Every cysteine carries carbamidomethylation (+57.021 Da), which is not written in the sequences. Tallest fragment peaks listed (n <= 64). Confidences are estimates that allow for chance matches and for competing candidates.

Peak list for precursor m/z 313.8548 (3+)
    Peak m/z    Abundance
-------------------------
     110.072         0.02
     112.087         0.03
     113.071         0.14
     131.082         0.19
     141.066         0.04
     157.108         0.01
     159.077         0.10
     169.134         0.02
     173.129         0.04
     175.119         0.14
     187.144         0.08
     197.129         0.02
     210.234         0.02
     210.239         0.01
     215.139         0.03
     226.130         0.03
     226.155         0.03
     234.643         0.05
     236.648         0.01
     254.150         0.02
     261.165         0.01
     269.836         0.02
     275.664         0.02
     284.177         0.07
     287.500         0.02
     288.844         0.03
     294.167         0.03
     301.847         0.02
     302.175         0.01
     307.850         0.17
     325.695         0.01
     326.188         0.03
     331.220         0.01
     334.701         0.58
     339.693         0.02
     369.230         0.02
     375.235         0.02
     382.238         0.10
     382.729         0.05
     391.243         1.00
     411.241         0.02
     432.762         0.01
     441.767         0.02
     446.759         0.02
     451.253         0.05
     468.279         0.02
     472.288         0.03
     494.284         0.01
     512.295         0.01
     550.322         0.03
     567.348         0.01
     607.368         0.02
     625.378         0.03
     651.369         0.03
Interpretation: GTLTVHRR
Estimated probability: 99%
Mods: none
Calculated mass: 938.5410 Da
Error: +1.7 ppm
Intensity explained: 85%
Cleavages seen: 7 of 7
From protein: RB-associated KRAB zinc finger protein (RBAK, Q9NYW8)
Measured neutral mass: 938.543 Da
Fragment assignments: y6(2+) 391.24, y5(2+) 334.70, a2 131.08, p-18(3+) 307.85, y1 175.12, b2 159.08, y6-18(2+) 382.24, int(TL-28) 187.14, y4(2+) 284.18, y6-17(2+) 382.73, y3(2+) 234.64, y3-17 451.25, b2-18 141.07, y4-17 550.32, int(HR) 294.17, int(TL) 215.14, y5-17(2+) 326.19, y3-17(2+) 226.13, R-17 immonium 112.09, y5-17 651.37, H immonium 110.07, y7(2+) 441.77, b3-18 254.15, y3 468.28, int(TL-18) 197.13, y4-17(2+) 275.66, y2 331.22, y4 567.35, int(TVHR) 494.28, y5-18(2+) 325.70, y1-18 157.11, y7-18(2+) 432.76, y6(3+) 261.17

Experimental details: Derived from Homo sapiens. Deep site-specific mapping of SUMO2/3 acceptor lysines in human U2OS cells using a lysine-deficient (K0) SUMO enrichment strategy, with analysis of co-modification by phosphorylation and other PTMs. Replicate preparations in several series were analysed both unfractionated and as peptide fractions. Experimental condition: strain: U2OS; material: cells; method: Q Exactive HF; fraction: F6. Digestion enzyme: trypsin. Fragmentation technique: HCD.